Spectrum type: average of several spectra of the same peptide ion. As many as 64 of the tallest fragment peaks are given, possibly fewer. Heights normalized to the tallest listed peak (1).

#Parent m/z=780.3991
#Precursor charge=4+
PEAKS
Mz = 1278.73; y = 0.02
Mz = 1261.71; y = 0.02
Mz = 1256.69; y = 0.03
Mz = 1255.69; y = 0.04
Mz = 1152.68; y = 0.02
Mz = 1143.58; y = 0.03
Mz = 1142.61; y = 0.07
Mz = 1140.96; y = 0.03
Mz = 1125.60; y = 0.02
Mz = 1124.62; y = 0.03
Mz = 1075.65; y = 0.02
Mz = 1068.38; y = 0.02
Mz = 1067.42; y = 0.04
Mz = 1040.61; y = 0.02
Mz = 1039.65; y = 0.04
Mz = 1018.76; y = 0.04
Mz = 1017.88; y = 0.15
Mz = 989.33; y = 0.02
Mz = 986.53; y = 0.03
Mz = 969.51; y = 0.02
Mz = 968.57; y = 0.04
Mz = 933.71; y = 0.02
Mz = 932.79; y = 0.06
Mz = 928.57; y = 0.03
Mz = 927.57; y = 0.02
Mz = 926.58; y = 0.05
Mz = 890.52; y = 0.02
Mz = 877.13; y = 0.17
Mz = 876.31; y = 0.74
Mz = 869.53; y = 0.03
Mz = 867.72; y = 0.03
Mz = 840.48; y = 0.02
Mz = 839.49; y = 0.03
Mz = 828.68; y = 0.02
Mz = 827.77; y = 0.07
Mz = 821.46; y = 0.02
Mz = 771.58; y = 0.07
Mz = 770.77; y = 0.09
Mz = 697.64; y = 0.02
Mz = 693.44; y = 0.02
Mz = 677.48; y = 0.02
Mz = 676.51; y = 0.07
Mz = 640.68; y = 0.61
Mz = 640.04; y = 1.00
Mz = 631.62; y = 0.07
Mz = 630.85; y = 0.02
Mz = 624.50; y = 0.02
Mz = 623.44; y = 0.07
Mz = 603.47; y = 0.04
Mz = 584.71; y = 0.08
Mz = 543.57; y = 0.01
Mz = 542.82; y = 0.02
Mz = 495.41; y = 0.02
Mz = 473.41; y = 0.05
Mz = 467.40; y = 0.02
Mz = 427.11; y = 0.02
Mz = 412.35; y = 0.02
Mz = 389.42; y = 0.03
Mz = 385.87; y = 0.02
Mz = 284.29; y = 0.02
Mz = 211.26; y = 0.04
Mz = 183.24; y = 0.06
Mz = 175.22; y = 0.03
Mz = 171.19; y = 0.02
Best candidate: ESPGGPWQFVGLLPLFDPPRHDSAETIR
Posterior probability: 99%
PTMs: none
Elemental formula: C143H212N38O41
Explained intensity: 59%
Bond coverage: 13 of 27
Residues whose order the peaks leave open: E1-Q8, L15-F16, P18-R20, H21-D22, S23-E25, T26-I27
Identified fragments: 175.22 is y1, 389.42 is y3, 676.51 is y6, 928.57 is y8, 640.04 is y11++, 697.64 is y12++, 827.77 is y14++, 876.31 is y15++, 584.71 is y15+++, 932.79 is y16++, 989.33 is y17++, 1017.88 is y18++, 1140.96 is y20++, 839.49 is b8, 986.53 is b9, 1142.61 is b11, 1255.69 is b12, 1124.62 is b11-H2O, 770.77 is y13++ or b21-H2O+++, 677.48 is y6 iso1, 840.48 is b8 iso1, 1125.60 is b11-H2O iso1, 1143.58 is b11 iso1, 1256.69 is b12 iso1

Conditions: In terms of species, the sample is from Zea mays. Fragmentation type: HCD. Fragments were measured at unit resolution, so match them within 0.5 m/z.